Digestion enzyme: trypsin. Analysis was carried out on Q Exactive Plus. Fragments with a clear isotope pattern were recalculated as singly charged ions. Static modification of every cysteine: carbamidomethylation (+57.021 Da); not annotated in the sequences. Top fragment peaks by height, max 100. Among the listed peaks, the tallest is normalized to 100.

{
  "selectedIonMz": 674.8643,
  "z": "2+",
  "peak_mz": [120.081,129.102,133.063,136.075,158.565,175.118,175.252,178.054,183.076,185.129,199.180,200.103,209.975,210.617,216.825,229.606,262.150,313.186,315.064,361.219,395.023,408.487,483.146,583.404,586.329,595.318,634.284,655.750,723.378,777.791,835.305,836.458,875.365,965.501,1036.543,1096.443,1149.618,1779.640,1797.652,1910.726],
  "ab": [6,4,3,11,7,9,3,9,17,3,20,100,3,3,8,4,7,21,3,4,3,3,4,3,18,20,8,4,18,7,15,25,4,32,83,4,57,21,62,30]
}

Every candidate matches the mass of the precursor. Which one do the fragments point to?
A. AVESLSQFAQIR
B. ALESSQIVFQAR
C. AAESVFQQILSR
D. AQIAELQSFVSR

AQIAELQSFVSR (D). b and y ions that find a matching peak: 1 for A, 2 for B, 2 for C and 11 for D.

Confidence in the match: firm
Interpreted peaks: 120.081 F immonium; 175.118 y1; 183.076 b2-NH3; 185.129 IA internal; 200.103 b2; 262.150 y2; 313.186 b3; 361.219 y3; 595.318 y5; 723.378 y6; 836.458 y7; 965.501 y8; 1036.543 y9; 1149.618 y10